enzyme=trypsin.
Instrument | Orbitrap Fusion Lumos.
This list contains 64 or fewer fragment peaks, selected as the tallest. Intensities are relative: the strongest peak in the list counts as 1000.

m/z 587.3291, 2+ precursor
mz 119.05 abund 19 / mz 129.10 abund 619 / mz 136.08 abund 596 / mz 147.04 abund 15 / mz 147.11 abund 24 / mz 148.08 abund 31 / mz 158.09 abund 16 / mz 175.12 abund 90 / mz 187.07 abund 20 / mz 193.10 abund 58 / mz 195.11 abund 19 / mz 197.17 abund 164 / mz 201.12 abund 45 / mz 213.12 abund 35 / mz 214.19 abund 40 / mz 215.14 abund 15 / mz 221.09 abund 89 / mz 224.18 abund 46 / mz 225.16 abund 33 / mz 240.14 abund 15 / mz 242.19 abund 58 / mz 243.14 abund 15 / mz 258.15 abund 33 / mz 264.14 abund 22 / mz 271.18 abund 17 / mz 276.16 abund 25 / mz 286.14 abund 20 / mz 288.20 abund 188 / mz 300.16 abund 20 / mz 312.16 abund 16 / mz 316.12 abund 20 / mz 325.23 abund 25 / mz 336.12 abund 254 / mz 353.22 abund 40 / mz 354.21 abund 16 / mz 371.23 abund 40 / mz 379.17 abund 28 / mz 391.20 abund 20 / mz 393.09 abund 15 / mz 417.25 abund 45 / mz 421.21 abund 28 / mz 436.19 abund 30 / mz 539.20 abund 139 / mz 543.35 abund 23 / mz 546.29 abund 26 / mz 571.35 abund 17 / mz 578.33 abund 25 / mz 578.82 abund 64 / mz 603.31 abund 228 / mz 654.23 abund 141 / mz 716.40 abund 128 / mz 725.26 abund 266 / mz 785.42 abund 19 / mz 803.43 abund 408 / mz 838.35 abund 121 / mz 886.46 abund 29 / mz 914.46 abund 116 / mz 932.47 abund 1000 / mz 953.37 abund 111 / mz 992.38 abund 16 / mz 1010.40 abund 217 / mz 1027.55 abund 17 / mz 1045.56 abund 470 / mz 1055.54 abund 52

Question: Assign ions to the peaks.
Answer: y1 175.12, y2 288.20, y3 417.25, y4 546.29, y5 603.31, y6 716.40, y7 803.43, y8 932.47, y9 1045.56, b2 242.19, b3 371.23, b5 571.35, b8 886.46, y1-NH3 158.09, y2-NH3 271.18, y7-H2O 785.42, y8-H2O 914.46, y9-H2O 1027.55, b2-H2O 224.18, b2-NH3 225.16, b3-H2O 353.22, b3-NH3 354.21, a2 214.19, a5 543.35, precursor-H2O++ 578.33, precursor-NH3++ 578.82, int(GE) 187.07, int(SL) 201.12, int(IE-CO) 215.14, int(SLG-H2O) 240.14, int(IE) 243.14, int(SLG) 258.15, int(LGE) 300.16, int(GEE) 316.12

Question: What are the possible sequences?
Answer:
* KIESLGEEIR (99%)

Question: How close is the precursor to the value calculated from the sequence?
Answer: +3.0 ppm, based on a calculated m/z of 587.3273.

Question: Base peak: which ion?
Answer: m/z: 932.47 | Ion: y8 | Description: the last 8 residues (ESLGEEIR), charge 1+